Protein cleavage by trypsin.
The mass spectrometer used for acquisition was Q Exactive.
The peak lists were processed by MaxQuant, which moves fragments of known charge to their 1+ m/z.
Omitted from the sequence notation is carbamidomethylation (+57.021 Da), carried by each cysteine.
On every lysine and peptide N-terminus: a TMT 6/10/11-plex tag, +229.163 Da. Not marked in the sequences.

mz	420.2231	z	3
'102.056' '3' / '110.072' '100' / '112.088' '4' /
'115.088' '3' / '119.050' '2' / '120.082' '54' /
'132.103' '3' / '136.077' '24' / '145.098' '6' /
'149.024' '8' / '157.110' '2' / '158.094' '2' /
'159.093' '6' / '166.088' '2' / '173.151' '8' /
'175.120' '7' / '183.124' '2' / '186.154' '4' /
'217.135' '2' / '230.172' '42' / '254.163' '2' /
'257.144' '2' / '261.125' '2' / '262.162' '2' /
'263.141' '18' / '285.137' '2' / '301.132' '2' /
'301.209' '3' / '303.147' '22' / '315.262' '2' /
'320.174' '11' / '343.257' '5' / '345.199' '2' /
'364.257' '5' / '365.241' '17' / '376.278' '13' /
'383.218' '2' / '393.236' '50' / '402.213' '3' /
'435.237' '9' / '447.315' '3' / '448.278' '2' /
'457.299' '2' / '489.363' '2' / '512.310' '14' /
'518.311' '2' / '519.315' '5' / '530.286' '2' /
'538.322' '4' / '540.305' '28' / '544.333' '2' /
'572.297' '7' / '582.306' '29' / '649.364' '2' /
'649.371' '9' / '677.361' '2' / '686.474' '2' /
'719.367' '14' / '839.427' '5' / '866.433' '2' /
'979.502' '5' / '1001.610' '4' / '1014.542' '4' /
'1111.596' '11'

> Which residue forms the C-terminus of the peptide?
The residue is phenylalanine (F).

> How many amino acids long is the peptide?
Residues: 7.

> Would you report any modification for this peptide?
The answer is no.

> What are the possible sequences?
1) YFHYRPF - 95%

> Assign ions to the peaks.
{"imm. H": 110.072, "imm. R-NH3": 112.088, "imm. F": 120.082, "imm. Y": 136.077, "y1+": 166.088, "cleaved tag": 230.172, "internal-RP": 254.163, "internal-FH-CO": 257.144, "y2+": 263.141, "internal-FH": 285.137, "internal-HY": 301.132, "internal-YR": 320.174, "a1+": 365.241, "b1+": 393.236, "y3-NH3+": 402.213, "a2+": 512.310, "b2+": 540.305, "y4+": 582.306, "a3+": 649.364, "b3+": 677.361, "y5+": 719.367, "y6+": 866.433, "b5-NH3+": 979.502}

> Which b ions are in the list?
b1, b2 and b3.

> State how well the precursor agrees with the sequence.
The calculated m/z comes out at 420.2239, for an error of -1.8 ppm.